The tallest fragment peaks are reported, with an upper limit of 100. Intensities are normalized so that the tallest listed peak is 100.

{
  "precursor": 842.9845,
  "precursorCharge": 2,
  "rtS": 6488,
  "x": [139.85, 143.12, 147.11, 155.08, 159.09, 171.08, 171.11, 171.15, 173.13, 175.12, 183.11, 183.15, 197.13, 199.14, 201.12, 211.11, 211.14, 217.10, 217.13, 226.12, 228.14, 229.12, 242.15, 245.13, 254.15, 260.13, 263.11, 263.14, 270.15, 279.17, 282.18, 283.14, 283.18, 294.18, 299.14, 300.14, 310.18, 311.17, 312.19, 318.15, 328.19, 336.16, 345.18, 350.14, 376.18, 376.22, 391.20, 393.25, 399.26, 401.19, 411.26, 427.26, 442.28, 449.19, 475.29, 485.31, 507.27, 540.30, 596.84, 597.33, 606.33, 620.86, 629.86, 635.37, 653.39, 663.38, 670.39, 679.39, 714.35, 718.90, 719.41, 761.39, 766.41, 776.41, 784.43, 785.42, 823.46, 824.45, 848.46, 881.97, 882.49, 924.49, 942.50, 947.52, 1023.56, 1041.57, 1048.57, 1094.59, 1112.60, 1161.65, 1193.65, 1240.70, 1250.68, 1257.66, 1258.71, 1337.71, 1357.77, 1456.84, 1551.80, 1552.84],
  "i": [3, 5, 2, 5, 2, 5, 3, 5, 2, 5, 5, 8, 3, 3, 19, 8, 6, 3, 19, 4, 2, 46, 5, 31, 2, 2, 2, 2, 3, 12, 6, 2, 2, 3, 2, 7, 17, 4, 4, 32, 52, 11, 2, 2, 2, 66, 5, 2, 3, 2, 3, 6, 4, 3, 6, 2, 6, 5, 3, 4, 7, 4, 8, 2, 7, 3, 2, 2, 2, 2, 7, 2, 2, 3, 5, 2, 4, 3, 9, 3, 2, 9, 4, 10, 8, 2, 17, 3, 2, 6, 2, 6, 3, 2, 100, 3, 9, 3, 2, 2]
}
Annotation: int. VA-CO at 143.12, y1 at 147.11, int. VA at 171.11, int. VV-CO at 171.15, int. PL-CO at 183.15, int. VP at 197.13, int. VV at 199.14, a2 at 201.12, b2-H2O at 211.11, int. PL at 211.14, b2 at 229.12, int. PLT-H2O at 294.18, b3-H2O at 310.18, int. PLT at 312.19, b3 at 328.19, a4 at 399.26, int. VPLT at 411.26, b4 at 427.26, y5 at 475.29, int. PLTVE at 540.30, y6 at 606.33, y12-H2O^2 at 620.86, y12^2 at 629.86, int. PLTVEL at 653.39, y13-H2O^2 at 670.39, y13^2 at 679.39, y7 at 719.41, y8 at 848.46, y9 at 947.52, y10 at 1048.57, y11 at 1161.65, y12-H2O at 1240.70, y12 at 1258.71, y13 at 1357.77, y14 at 1456.84
Proposed sequence: EVVVPLTVELMGTVAK, confident
PTMs: none
Molecular formula: C76H133N17O23S
Error: +3.8 ppm
Bond coverage: 11 of 15
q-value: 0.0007
Stretches of unproven order: E1-V2, G12-A15

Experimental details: The sample was prepared from Homo sapiens. Decellularized human lung and lymph node extracellular matrix scaffolds were profiled by proteomics to define tissue-specific ECM composition. The scaffolds serve as a model of metastatic colonization by cholangiocarcinoma organoids. This deposit covers the decellularized tissue samples, label-free. Sample conditions: material: decellularized lung tissue. Cleaved with trypsin. MS/MS on Orbitrap Fusion Lumos, fragmentation by HCD.